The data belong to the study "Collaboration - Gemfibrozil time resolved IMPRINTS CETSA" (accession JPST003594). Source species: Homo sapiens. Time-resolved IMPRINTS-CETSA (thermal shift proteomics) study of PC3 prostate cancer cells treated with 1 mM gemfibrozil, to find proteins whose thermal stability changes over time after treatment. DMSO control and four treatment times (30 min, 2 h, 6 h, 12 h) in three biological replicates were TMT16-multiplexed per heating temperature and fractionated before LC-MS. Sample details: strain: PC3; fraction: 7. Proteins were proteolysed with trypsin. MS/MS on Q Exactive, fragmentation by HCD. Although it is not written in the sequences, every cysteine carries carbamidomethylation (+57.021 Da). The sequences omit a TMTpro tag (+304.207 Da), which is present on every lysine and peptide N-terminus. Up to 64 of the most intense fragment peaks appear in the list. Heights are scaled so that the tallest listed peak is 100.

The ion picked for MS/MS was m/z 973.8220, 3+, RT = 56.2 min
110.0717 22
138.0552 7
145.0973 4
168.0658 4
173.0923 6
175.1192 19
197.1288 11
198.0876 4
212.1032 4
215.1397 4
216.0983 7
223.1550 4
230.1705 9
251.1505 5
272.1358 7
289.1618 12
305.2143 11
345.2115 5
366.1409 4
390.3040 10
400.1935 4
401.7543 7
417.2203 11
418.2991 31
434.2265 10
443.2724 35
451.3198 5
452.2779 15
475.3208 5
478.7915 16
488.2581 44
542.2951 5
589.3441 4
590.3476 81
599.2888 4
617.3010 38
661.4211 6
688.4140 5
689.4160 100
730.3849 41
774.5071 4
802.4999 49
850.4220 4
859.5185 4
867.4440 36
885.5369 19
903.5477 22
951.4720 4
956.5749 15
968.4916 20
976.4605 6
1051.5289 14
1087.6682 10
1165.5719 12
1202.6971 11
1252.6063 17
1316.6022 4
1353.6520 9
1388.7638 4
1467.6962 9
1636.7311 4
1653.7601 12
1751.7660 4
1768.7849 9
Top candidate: IGDVITAIDGENTSNM[Oxidation]THLEAQNR
Estimated probability: 99%
Modified residues: oxidation on M16 | Chemical formula: C114[13C]7H200N34[15N]2O45S | Calculated monoisotopic mass: 2918.4365 Da | Explained intensity: 85% | Backbone bonds with an ion: 18 of 23 | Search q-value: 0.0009 | Specificity: one end was not made by the enzyme
Ions assigned: {"175.1192": "y1+", "289.1618": "y2+", "417.2203": "y3+", "488.2581": "y4+", "617.3010": "y5+", "730.3849": "y6+", "867.4440": "y7+", "434.2265": "y7++", "968.4916": "y8+", "1316.6022": "y11+", "418.2991": "b1+", "475.3208": "b2+", "590.3476": "b3+", "689.4160": "b4+", "802.4999": "b5+", "903.5477": "b6+", "1087.6682": "b8+", "1202.6971": "b9+", "1388.7638": "b11+", "272.1358": "y2-NH3+", "400.1935": "y3-NH3+", "599.2888": "y5-H2O+", "850.4220": "y7-NH3+", "951.4720": "y8-NH3+", "1051.5289": "y9-CH4SO+", "1165.5719": "y10-CH4SO+", "1252.6063": "y11-CH4SO+", "1353.6520": "y12-CH4SO+", "1467.6962": "y13-CH4SO+", "1653.7601": "y15-CH4SO+", "1768.7849": "y16-CH4SO+", "885.5369": "b6-H2O+", "956.5749": "b7-H2O+", "390.3040": "a1+", "661.4211": "a4+", "774.5071": "a5+", "145.0973": "int(TA-CO)", "173.0923": "int(TA)", "197.1288": "int(IT-H2O)", "198.0876": "int(NT-H2O)", "215.1397": "int(IT)", "216.0983": "int(NT)", "223.1550": "int(HL-CO)", "251.1505": "int(HL)", "110.0717": "imm. H", "305.2143": "intact tag"}